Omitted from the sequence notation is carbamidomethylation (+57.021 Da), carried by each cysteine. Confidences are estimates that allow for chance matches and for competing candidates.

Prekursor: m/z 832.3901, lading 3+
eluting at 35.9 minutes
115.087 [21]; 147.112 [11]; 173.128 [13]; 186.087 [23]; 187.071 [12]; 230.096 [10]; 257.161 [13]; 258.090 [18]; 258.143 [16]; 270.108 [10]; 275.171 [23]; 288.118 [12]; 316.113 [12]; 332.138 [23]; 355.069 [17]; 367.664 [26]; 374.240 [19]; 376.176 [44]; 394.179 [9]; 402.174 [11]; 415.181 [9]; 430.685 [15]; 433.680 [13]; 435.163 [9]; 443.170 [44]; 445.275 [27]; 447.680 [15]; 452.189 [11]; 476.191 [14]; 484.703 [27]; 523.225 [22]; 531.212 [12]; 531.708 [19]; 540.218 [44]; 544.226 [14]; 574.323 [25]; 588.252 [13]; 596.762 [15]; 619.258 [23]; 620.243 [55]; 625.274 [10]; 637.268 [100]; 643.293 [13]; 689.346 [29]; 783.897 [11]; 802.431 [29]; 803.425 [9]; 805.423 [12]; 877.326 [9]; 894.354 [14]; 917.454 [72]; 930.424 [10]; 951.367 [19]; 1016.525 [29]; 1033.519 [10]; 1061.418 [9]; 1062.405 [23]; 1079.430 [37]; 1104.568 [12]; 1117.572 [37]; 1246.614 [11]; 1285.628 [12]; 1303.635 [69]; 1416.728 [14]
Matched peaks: 147.11 [y1], 275.17 [y2], 374.24 [y3], 445.28 [y4], 574.32 [y5], 689.35 [y6], 802.43 [y7], 917.45 [y8], 1016.53 [y9], 1117.57 [y10], 1246.61 [y11], 1303.64 [y12], 1416.73 [y13], 452.19 [b4], 523.23 [b5], 637.27 [b6], 367.66 [b7^2], 894.35 [b8], 447.68 [b8^2], 951.37 [b9], 476.19 [b9^2], 1079.43 [b10], 540.22 [b10^2], 596.76 [b11^2], 625.27 [b12^2], 257.16 [y2-H2O], 258.14 [y2-NH3], 1285.63 [y12-H2O], 435.16 [b4-NH3], 619.26 [b6-H2O], 620.24 [b6-NH3], 877.33 [b8-NH3], 1061.42 [b10-H2O], 1062.41 [b10-NH3], 531.21 [b10-H2O^2], 531.71 [b10-NH3^2], 588.25 [b11-NH3^2], 186.09 [AN internal], 187.07 [GE internal], 230.10 [PC-CO internal], 258.09 [PC internal], 270.11 [GET-H2O internal], 288.12 [GET internal], 316.11 [DEA internal], 415.18 [DEAV internal], 443.17 [ANPC internal]
Putative peptide: QDHAANPCGQIGETVDLDEAVQK, 99%
Mods: only the fixed ones
Chemical formula: C102H163N31O40S
Precursor error: +3.6 ppm
Stretches of unproven order: Q1-A4

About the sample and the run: Digestion: trypsin. How were the spectra acquired? On Q Exactive, using HCD.